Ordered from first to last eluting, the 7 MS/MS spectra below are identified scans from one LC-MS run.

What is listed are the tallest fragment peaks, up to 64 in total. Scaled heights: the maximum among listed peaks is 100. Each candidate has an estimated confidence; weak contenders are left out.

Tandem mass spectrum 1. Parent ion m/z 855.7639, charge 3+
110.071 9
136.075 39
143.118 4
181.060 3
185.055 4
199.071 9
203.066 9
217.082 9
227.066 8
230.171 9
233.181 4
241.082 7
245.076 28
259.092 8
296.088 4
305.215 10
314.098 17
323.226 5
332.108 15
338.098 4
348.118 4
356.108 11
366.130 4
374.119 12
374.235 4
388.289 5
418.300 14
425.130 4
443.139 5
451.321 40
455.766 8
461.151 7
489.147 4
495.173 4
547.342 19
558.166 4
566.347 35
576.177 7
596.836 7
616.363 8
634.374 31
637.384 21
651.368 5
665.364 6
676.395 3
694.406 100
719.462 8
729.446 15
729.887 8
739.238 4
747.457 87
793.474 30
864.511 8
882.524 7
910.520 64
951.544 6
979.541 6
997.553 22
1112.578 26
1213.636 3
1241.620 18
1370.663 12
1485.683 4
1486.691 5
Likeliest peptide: [+304.2071]-LESLYSDEEDESAVGADK[+304.2071]
How sure: 99%
Close rivals: none close
Ion assignments:
110.071 9 ?
136.075 39 Imm-Y
143.118 4 ?
181.060 3 ?
185.055 4 int(SD-H2O)
199.071 9 int(ES-H2O)
203.066 9 int(SD)
217.082 9 int(ES)
227.066 8 int(DE-H2O)
230.171 9 ?
233.181 4 ?
241.082 7 int(EE-H2O)
245.076 28 int(DE)
259.092 8 int(EE)
296.088 4 ?
305.215 10 cleaved tag
314.098 17 int(SDE-H2O)
323.226 5 ?
332.108 15 int(SDE)
338.098 4 ?
348.118 4 int(YSD-H2O)
356.108 11 int(DEE-H2O)
366.130 4 int(YSD)
374.119 12 int(DEE)
374.235 4 ?
388.289 5 ?
418.300 14 b1
425.130 4 ?
443.139 5 ?
451.321 40 y1
455.766 8 ?
461.151 7 int(SDEE)
489.147 4 int(DEED)
495.173 4 int(YSDE)
547.342 19 b2
558.166 4 ?
566.347 35 y2
576.177 7 ?
596.836 7 ?
616.363 8 b3-H2O
634.374 31 b3
637.384 21 y3
651.368 5 ?
665.364 6 ?
676.395 3 y4-H2O
694.406 100 y4
719.462 8 a4
729.446 15 b4-H2O
729.887 8 ?
739.238 4 ?
747.457 87 b4
793.474 30 y5
864.511 8 y6
882.524 7 a5
910.520 64 b5
951.544 6 y7
979.541 6 b6-H2O
997.553 22 b6
1112.578 26 b7
1213.636 3 ?
1241.620 18 b8
1370.663 12 b9
1485.683 4 b10
1486.691 5 b10+i

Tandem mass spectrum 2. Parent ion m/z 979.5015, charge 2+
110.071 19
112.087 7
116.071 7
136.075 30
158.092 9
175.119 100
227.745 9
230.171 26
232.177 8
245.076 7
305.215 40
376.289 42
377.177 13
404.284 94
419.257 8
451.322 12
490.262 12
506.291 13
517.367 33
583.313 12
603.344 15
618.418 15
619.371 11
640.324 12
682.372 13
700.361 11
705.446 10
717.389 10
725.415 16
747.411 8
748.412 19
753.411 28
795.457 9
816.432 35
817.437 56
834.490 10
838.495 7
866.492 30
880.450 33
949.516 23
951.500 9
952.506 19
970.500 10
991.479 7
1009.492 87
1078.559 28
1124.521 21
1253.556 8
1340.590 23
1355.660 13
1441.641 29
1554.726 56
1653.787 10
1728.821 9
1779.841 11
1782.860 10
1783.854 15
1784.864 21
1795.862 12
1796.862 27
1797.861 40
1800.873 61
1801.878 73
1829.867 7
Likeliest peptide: [+304.2071]-VLTSEDEYNLLSDR
How sure: 99%
Close rivals: none close
Ion assignments:
110.071 19 ?
112.087 7 Imm-R-NH3
116.071 7 ?
136.075 30 Imm-Y
158.092 9 y1-NH3
175.119 100 y1
227.745 9 ?
230.171 26 ?
232.177 8 ?
245.076 7 int(ED)
305.215 40 cleaved tag
376.289 42 a1
377.177 13 y3
404.284 94 b1
419.257 8 ?
451.322 12 ?
490.262 12 y4
506.291 13 ?
517.367 33 b2
583.313 12 ?
603.344 15 y5
618.418 15 b3
619.371 11 ?
640.324 12 ?
682.372 13 ?
700.361 11 y6-NH3
705.446 10 b4
717.389 10 y6
725.415 16 ?
747.411 8 ?
748.412 19 ?
753.411 28 ?
795.457 9 ?
816.432 35 ?
817.437 56 ?
834.490 10 b5
838.495 7 ?
866.492 30 ?
880.450 33 y7
949.516 23 b6
951.500 9 ?
952.506 19 ?
970.500 10 p-H2O²⁺
991.479 7 y8-H2O
1009.492 87 y8
1078.559 28 b7
1124.521 21 y9
1253.556 8 y10
1340.590 23 y11
1355.660 13 b9
1441.641 29 y12
1554.726 56 y13
1653.787 10 ?
1728.821 9 ?
1779.841 11 ?
1782.860 10 ?
1783.854 15 ?
1784.864 21 ?
1795.862 12 ?
1796.862 27 ?
1797.861 40 ?
1800.873 61 ?
1801.878 73 ?
1829.867 7 ?

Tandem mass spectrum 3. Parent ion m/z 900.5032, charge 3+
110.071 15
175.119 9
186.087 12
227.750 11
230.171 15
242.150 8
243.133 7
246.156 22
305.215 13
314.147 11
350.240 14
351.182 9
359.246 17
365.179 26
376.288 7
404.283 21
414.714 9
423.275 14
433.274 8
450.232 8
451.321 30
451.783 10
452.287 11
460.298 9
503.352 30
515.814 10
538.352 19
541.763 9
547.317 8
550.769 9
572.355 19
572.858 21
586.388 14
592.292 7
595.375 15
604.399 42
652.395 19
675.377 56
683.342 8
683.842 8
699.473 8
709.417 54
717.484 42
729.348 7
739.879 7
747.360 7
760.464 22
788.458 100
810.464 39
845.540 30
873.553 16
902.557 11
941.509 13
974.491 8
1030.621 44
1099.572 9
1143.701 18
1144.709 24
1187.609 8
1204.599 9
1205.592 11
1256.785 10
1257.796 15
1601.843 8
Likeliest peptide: [+304.2071]-VVTLQGQIIEQSGTMTGGGSK[+304.2071]
How sure: 99%
Close rivals: none close
Ion assignments:
110.071 15 ?
175.119 9 ?
186.087 12 int(QG)
227.750 11 ?
230.171 15 ?
242.150 8 int(LQ)
243.133 7 int(IE)
246.156 22 ?
305.215 13 cleaved tag
314.147 11 int(QGQ)
350.240 14 ?
351.182 9 ?
359.246 17 ?
365.179 26 ?
376.288 7 a1
404.283 21 b1
414.714 9 ?
423.275 14 ?
433.274 8 ?
450.232 8 ?
451.321 30 y1
451.783 10 ?
452.287 11 ?
460.298 9 ?
503.352 30 b2
515.814 10 ?
538.352 19 y2
541.763 9 ?
547.317 8 ?
550.769 9 ?
572.355 19 ?
572.858 21 ?
586.388 14 b3-H2O
592.292 7 ?
595.375 15 y3
604.399 42 b3
652.395 19 y4
675.377 56 ?
683.342 8 ?
683.842 8 ?
699.473 8 b4-H2O
709.417 54 y5
717.484 42 b4
729.348 7 ?
739.879 7 ?
747.360 7 ?
760.464 22 ?
788.458 100 ?
810.464 39 y6
845.540 30 b5
873.553 16 ?
902.557 11 b6
941.509 13 y7
974.491 8 ?
1030.621 44 b7
1099.572 9 y9
1143.701 18 b8
1144.709 24 b8+i
1187.609 8 ?
1204.599 9 ?
1205.592 11 ?
1256.785 10 b9
1257.796 15 b9+i
1601.843 8 ?

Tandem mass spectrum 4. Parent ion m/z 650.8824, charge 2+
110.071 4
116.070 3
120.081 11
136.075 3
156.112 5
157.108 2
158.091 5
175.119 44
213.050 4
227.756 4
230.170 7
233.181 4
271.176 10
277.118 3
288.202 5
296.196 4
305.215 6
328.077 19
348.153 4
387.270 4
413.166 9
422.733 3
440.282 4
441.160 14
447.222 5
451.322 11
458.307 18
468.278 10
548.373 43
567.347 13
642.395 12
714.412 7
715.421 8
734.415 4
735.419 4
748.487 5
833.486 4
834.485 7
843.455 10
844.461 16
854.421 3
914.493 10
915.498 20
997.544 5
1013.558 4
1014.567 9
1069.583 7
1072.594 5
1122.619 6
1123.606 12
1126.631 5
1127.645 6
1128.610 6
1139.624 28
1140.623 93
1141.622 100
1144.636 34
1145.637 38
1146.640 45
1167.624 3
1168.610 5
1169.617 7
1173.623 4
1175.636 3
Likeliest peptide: [+304.2071]-YVFEAVIR
How sure: 99%
Close rivals: none close
Ion assignments:
110.071 4 ?
116.070 3 ?
120.081 11 Imm-F
136.075 3 Imm-Y
156.112 5 ?
157.108 2 y1-H2O
158.091 5 y1-NH3
175.119 44 y1
213.050 4 ?
227.756 4 ?
230.170 7 ?
233.181 4 ?
271.176 10 y2-NH3
277.118 3 ?
288.202 5 y2
296.196 4 ?
305.215 6 cleaved tag
328.077 19 ?
348.153 4 int(FEA)
387.270 4 y3
413.166 9 ?
422.733 3 ?
440.282 4 a1
441.160 14 ?
447.222 5 int(VFEA)
451.322 11 ?
458.307 18 y4
468.278 10 b1
548.373 43 ?
567.347 13 b2
642.395 12 ?
714.412 7 b3
715.421 8 ?
734.415 4 y6
735.419 4 ?
748.487 5 ?
833.486 4 y7
834.485 7 ?
843.455 10 b4
844.461 16 ?
854.421 3 ?
914.493 10 b5
915.498 20 ?
997.544 5 ?
1013.558 4 b6
1014.567 9 ?
1069.583 7 ?
1072.594 5 ?
1122.619 6 ?
1123.606 12 ?
1126.631 5 ?
1127.645 6 ?
1128.610 6 ?
1139.624 28 ?
1140.623 93 ?
1141.622 100 ?
1144.636 34 ?
1145.637 38 ?
1146.640 45 ?
1167.624 3 ?
1168.610 5 ?
1169.617 7 ?
1173.623 4 ?
1175.636 3 ?

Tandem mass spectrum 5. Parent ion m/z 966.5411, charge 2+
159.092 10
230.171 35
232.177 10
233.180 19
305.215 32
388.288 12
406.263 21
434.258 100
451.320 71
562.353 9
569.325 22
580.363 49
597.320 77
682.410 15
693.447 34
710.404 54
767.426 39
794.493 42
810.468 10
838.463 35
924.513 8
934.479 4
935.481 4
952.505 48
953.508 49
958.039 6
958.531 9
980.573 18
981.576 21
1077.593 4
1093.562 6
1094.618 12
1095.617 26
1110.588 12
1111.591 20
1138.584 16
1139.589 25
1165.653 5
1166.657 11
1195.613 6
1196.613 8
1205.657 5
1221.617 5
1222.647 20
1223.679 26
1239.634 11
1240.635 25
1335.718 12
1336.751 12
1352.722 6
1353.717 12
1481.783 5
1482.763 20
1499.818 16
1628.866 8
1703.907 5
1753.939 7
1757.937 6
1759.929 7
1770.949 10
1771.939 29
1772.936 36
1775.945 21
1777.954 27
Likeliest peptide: [+304.2071]-EYLGANWTLEK[+304.2071]
How sure: 99%
Close rivals: none close
Ion assignments:
159.092 10 Imm-W
230.171 35 ?
232.177 10 ?
233.180 19 ?
305.215 32 cleaved tag
388.288 12 ?
406.263 21 a1
434.258 100 b1
451.320 71 y1
562.353 9 y2-H2O
569.325 22 a2
580.363 49 y2
597.320 77 b2
682.410 15 a3
693.447 34 y3
710.404 54 b3
767.426 39 b4
794.493 42 y4
810.468 10 a5
838.463 35 b5
924.513 8 a6
934.479 4 ?
935.481 4 b6-NH3
952.505 48 b6
953.508 49 b6+i
958.039 6 ?
958.531 9 ?
980.573 18 y5
981.576 21 y5+i
1077.593 4 y6-NH3
1093.562 6 ?
1094.618 12 y6
1095.617 26 ?
1110.588 12 a7
1111.591 20 ?
1138.584 16 b7
1139.589 25 ?
1165.653 5 y7
1166.657 11 ?
1195.613 6 ?
1196.613 8 ?
1205.657 5 y8-NH3
1221.617 5 b8-H2O
1222.647 20 ?
1223.679 26 ?
1239.634 11 b8
1240.635 25 ?
1335.718 12 ?
1336.751 12 ?
1352.722 6 b9
1353.717 12 ?
1481.783 5 ?
1482.763 20 ?
1499.818 16 ?
1628.866 8 ?
1703.907 5 ?
1753.939 7 ?
1757.937 6 ?
1759.929 7 ?
1770.949 10 ?
1771.939 29 ?
1772.936 36 ?
1775.945 21 ?
1777.954 27 ?

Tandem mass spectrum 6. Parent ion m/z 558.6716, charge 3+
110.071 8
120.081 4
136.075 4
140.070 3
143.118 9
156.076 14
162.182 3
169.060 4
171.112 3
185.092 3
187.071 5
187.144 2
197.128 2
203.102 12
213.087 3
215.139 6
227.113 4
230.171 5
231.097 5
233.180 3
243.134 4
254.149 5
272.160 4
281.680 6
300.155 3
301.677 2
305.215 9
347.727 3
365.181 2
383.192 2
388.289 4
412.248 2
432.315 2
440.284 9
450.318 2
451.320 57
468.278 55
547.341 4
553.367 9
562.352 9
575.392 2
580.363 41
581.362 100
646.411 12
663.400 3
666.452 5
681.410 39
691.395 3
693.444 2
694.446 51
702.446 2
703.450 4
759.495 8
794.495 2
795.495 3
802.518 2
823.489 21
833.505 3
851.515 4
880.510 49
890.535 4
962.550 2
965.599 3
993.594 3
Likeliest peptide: [+304.2071]-YIIEGLTEK[+304.2071]
How sure: 99%
Close rivals: none close
Ion assignments:
110.071 8 ?
120.081 4 ?
136.075 4 Imm-Y
140.070 3 ?
143.118 9 int(GL-CO)
156.076 14 ?
162.182 3 ?
169.060 4 int(EG-H2O)
171.112 3 int(GL)
185.092 3 ?
187.071 5 int(EG)
187.144 2 int(LT-CO)
197.128 2 int(LT-H2O)
203.102 12 int(TE-CO)
213.087 3 int(TE-H2O)
215.139 6 int(LT)
227.113 4 ?
230.171 5 ?
231.097 5 int(TE)
233.180 3 ?
243.134 4 int(IE)
254.149 5 int(GLT-H2O)
272.160 4 int(GLT)
281.680 6 y2-H2O²⁺
300.155 3 int(IEG)
301.677 2 ?
305.215 9 cleaved tag
347.727 3 ?
365.181 2 ?
383.192 2 ?
388.289 4 ?
412.248 2 ?
432.315 2 ?
440.284 9 a1
450.318 2 ?
451.320 57 y1
468.278 55 b1
547.341 4 ?
553.367 9 a2
562.352 9 y2-H2O
575.392 2 ?
580.363 41 y2
581.362 100 b2
646.411 12 ?
663.400 3 y3-H2O
666.452 5 a3
681.410 39 y3
691.395 3 ?
693.444 2 ?
694.446 51 b3
702.446 2 ?
703.450 4 ?
759.495 8 ?
794.495 2 y4
795.495 3 a4
802.518 2 ?
823.489 21 b4
833.505 3 y5-H2O
851.515 4 y5
880.510 49 b5
890.535 4 ?
962.550 2 y6-H2O
965.599 3 a6
993.594 3 b6

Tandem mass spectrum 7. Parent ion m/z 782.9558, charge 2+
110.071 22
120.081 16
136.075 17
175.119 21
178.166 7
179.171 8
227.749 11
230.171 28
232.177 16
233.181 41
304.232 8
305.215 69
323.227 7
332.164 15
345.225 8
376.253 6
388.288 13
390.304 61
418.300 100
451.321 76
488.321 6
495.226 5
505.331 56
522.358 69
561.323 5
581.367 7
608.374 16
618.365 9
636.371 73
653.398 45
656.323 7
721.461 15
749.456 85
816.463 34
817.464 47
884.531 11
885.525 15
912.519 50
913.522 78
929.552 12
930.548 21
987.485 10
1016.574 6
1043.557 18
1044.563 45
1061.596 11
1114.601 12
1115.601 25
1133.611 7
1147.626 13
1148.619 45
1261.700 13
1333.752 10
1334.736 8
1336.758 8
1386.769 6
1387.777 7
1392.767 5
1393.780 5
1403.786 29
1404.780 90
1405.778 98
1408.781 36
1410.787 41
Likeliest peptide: [+304.2071]-ISMLYMAK[+304.2071]
How sure: 99%
Close rivals: none close
Ion assignments:
110.071 22 ?
120.081 16 ?
136.075 17 Imm-Y
175.119 21 ?
178.166 7 ?
179.171 8 ?
227.749 11 ?
230.171 28 ?
232.177 16 ?
233.181 41 ?
304.232 8 ?
305.215 69 cleaved tag
323.227 7 ?
332.164 15 int(SML)
345.225 8 ?
376.253 6 ?
388.288 13 ?
390.304 61 a1
418.300 100 b1
451.321 76 y1
488.321 6 ?
495.226 5 int(SMLY)
505.331 56 b2
522.358 69 y2
561.323 5 ?
581.367 7 ?
608.374 16 a3
618.365 9 b3-H2O
636.371 73 b3
653.398 45 y3
656.323 7 ?
721.461 15 a4
749.456 85 b4
816.463 34 y4
817.464 47 ?
884.531 11 a5
885.525 15 ?
912.519 50 b5
913.522 78 ?
929.552 12 y5
930.548 21 ?
987.485 10 ?
1016.574 6 ?
1043.557 18 b6
1044.563 45 ?
1061.596 11 ?
1114.601 12 b7
1115.601 25 ?
1133.611 7 ?
1147.626 13 y7
1148.619 45 ?
1261.700 13 ?
1333.752 10 ?
1334.736 8 ?
1336.758 8 ?
1386.769 6 ?
1387.777 7 ?
1392.767 5 ?
1393.780 5 ?
1403.786 29 ?
1404.780 90 ?
1405.778 98 ?
1408.781 36 ?
1410.787 41 ?

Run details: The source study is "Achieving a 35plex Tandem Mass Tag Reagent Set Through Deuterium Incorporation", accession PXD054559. This sample is of Homo sapiens origin. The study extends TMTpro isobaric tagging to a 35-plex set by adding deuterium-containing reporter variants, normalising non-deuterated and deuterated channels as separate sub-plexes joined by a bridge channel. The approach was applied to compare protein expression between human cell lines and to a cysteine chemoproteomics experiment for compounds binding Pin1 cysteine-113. Experimental condition: material: cells. The proteins had been digested by trypsin. Precursor fragmentation: HCD.